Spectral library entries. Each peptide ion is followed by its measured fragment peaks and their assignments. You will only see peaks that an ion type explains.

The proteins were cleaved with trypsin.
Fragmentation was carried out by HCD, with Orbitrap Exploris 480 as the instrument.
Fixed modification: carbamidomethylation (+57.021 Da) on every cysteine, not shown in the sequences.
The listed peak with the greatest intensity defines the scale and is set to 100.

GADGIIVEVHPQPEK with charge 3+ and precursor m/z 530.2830
110.071 30 = immonium H,
129.066 85 = b2,
129.102 24 = y1-H2O,
130.086 14 = y1-NH3,
143.118 18 = internal GI-CO,
147.113 24 = y1,
171.113 10 = internal GI,
173.056 6 = internal DG,
185.165 42 = internal IV-CO,
187.071 7 = internal AD,
199.181 11 = internal II-CO,
201.123 15 = internal VE-CO,
213.160 23 = internal IV,
226.119 10 = internal PQ,
227.103 7 = internal PE,
227.175 7 = internal II,
229.118 15 = internal VE,
237.135 9 = internal VH,
244.093 22 = b3,
258.145 15 = y2-H2O,
284.197 10 = internal GII,
286.140 36 = internal DGI,
301.114 20 = b4,
342.202 19 = internal IVE,
363.177 6 = internal HPQ,
366.177 8 = internal EVH,
368.193 28 = y6++,
373.208 67 = y3,
386.203 25 = a5,
399.224 9 = internal DGII,
414.199 7 = b5,
417.727 7 = y7++,
465.245 10 = internal VEVH,
473.243 12 = y8-H2O++,
482.248 10 = y8++,
484.239 7 = y4-NH3,
588.324 32 = y10++,
598.319 100 = y5,
717.365 13 = y6-H2O,
735.378 29 = y6,
834.445 26 = y7,
945.477 8 = y8-H2O,
963.488 56 = y8,
1062.557 47 = y9,
1175.639 14 = y10
Reliability: 99%

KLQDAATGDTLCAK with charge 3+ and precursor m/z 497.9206
129.102 100 = y1-H2O,
130.086 27 = y1-NH3,
131.081 6 = internal TG-CO,
133.043 12 = immonium C(cam),
147.113 44 = y1,
159.076 11 = internal TG,
187.144 12 = internal TL-CO,
200.139 6 = y2-H2O,
215.139 7 = internal TL,
216.098 9 = internal QD-CO,
217.082 6 = internal DT,
218.150 30 = y2,
244.093 6 = internal QD,
274.104 12 = internal TGD,
315.130 8 = internal QDA,
370.245 8 = b3,
378.180 51 = y3,
386.167 8 = internal QDAA,
485.272 36 = b4,
491.265 34 = y4,
539.282 6 = b5-NH3,
556.309 40 = b5,
592.312 39 = y5,
599.352 8 = a6,
609.333 6 = b6-H2O,
627.346 39 = b6,
689.326 6 = y6-H2O,
707.339 28 = y6,
746.348 12 = y7-H2O,
764.360 46 = y7,
847.396 6 = y8-H2O,
865.405 13 = y8
Reliability: 99%

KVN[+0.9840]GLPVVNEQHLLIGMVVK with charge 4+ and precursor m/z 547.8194
110.071 14 = immonium H,
129.102 32 = y1-H2O,
130.086 9 = y1-NH3,
143.118 10 = internal GL-CO,
147.113 25 = y1,
169.134 17 = internal PV-CO,
171.113 7 = internal GL,
173.128 28 = y3++,
197.128 12 = internal PV,
214.118 5 = internal VN,
244.093 6 = internal NE,
246.181 20 = y2,
286.140 5 = internal N[+0.9840]GL,
288.138 4 = internal GMV,
305.682 15 = b6++,
345.248 5 = y3,
385.208 4 = internal VN[+0.9840]GL,
400.219 12 = b4,
485.308 17 = a5,
505.315 6 = y9++,
513.303 100 = b5,
533.312 19 = y5,
559.325 5 = y15+++,
560.836 7 = y10-NH3++,
633.863 5 = y11++,
646.395 14 = y6,
681.426 5 = a7,
682.374 6 = y12-NH3++,
690.886 21 = y12++,
709.422 32 = b7,
740.420 30 = y13++,
759.478 21 = y7,
763.422 6 = b14-NH3++,
789.956 6 = y14++,
872.561 14 = y8,
1009.623 12 = y9
Reliability: 95%